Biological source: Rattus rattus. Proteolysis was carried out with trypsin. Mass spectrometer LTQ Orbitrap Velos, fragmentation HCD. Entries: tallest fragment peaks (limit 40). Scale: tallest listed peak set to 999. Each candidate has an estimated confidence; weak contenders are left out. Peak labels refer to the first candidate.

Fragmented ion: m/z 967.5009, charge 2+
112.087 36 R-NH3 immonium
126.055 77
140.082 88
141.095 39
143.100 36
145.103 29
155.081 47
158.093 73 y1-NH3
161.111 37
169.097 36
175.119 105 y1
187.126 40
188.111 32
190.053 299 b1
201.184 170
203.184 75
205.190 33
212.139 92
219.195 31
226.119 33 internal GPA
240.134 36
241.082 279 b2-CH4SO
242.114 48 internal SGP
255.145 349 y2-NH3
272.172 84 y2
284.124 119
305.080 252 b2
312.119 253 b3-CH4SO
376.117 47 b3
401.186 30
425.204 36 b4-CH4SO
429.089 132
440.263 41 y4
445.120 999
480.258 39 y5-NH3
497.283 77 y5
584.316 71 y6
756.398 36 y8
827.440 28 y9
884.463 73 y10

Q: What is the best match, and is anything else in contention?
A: (ac)-M(ox)DALEK(itraq8)GAATSGPAPR, secure, 99%

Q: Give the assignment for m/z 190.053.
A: m/z 190.053 corresponds to b1, i.e. the first residue (M), charge 1+.

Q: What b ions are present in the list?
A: b1, b2 and b3.